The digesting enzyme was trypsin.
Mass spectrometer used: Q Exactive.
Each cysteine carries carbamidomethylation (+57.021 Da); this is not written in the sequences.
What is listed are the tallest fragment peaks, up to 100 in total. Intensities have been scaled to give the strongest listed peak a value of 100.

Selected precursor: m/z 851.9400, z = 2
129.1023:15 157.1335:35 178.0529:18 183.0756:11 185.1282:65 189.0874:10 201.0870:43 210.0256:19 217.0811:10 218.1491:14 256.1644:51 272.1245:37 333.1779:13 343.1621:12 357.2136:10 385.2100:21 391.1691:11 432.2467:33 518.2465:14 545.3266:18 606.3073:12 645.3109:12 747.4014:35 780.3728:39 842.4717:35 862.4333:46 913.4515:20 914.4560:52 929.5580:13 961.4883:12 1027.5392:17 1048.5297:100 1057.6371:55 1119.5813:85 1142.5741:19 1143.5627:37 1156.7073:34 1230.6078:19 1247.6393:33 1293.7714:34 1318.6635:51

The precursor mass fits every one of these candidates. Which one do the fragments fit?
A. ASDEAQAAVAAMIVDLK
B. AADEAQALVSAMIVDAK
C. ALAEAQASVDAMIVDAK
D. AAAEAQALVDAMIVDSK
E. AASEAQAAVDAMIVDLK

C, sequence ALAEAQASVDAMIVDAK. How many b and y ions match? 0 for A, 5 for B, 14 for C, 1 for D and 0 for E.

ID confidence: 99%
Fragment assignments:
y2 +AK	218.1491
y3 +D	333.1779
y4 +V	432.2467
y5 +I	545.3266
y7 +AM	747.4014
y8 +D	862.4333
y9 +V	961.4883
y10 +S	1048.5297
y11 +A	1119.5813
y12 +Q	1247.6393
y13 +A	1318.6635
b2 +AL	185.1282
b3 +A	256.1644
b4 +E	385.2100
y1-18	129.1023
y12-17	1230.6078
a2	157.1335
a4	357.2136
AE-18 internal	183.0756
AE internal	201.0870
AEA internal	272.1245